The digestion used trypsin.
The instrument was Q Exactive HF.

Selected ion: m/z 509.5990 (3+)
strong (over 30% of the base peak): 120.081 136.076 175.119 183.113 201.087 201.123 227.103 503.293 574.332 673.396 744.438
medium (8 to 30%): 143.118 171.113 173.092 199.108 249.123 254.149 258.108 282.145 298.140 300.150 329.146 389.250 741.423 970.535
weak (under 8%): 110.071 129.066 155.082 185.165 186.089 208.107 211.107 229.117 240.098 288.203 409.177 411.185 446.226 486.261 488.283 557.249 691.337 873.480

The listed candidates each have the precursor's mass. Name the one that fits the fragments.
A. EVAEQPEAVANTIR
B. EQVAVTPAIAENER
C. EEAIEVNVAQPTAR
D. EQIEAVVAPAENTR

A; EVAEQPEAVANTIR. The number of matched b and y ions is 12 for A, 2 for B, 1 for C and 2 for D.

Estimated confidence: 99%
Identified fragments: 175.12 is y1+, 288.20 is y2+, 389.25 is y3+, 503.29 is y4+, 574.33 is y5+, 673.40 is y6+, 744.44 is y7+, 873.48 is y8+, 970.54 is y9+, 229.12 is b2+, 300.15 is b3+, 557.25 is b5+, 486.26 is y4-NH3+, 211.11 is b2-H2O+, 282.15 is b3-H2O+, 411.19 is b4-H2O+, 201.12 is a2+, 143.12 is VA-CO internal, 171.11 is VA internal, 173.09 is AE-CO internal, 186.09 is AN internal, 199.11 is PE-CO internal, 201.09 is AE internal, 227.10 is PE internal, 240.10 is EQ-H2O internal, 258.11 is EQ internal, 298.14 is PEA internal, 329.15 is AEQ internal